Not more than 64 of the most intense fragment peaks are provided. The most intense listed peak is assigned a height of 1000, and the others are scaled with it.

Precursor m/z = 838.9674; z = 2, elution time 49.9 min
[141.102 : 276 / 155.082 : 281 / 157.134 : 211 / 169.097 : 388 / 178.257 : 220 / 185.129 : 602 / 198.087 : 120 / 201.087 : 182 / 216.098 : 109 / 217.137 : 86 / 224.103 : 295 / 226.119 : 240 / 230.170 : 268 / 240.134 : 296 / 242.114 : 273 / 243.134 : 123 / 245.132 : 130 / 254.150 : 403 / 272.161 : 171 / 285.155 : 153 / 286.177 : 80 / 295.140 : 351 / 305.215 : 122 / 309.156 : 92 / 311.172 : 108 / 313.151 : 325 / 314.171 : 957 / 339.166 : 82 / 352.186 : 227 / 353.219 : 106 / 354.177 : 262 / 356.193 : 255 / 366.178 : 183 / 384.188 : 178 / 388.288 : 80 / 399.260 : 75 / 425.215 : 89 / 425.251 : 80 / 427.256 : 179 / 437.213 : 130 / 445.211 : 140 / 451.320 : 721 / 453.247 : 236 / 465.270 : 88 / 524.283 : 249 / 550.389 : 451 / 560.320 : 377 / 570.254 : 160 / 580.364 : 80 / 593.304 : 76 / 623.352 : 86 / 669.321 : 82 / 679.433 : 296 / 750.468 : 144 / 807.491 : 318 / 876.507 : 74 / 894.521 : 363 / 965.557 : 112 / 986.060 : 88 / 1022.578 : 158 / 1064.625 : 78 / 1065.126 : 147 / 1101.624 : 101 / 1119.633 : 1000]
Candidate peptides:
1. IAELMPGASGAEVK[+304.2071] (prob. 0.99)
Modifications: a TMTpro tag on K14
Chemical formula: C67[13C]7H126N16[15N]2O23S
Calculated monoisotopic mass: 1675.9139 Da
Precursor mass error: +3.8 ppm
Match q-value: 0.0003
From protein: 26S proteasome regulatory subunit 8 (Psmc5, P62196)
Taxon: Mus musculus
Measured neutral mass: 1675.920 Da
Peak identities:
- 155.082: int PG
- 157.134: a2
- 185.129: b2
- 198.087: int GAS-H2O
- 201.087: int AE
- 216.098: int GAS
- 217.137: int LM-CO
- 226.119: int PGA
- 243.134: int EL
- 245.132: int LM
- 286.177: a3
- 305.215: whole tag
- 313.151: int PGAS
- 314.171: b3
- 399.260: a4
- 427.256: b4
- 445.211: int AELM
- 451.320: y1
- 550.389: y2
- 560.320: y9++
- 679.433: y3
- 750.468: y4
- 807.491: y5
- 876.507: y6-H2O
- 894.521: y6
- 965.557: y7
- 1022.578: y8
- 1101.624: y9-H2O
- 1119.633: y9

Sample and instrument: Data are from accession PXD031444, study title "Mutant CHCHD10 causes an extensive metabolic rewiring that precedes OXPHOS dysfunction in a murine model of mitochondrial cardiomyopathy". The sample was obtained from Mus musculus. Sample conditions: material: heart. Proteins were digested with trypsin. MS2 spectra: HCD, acquired on Orbitrap Fusion Lumos.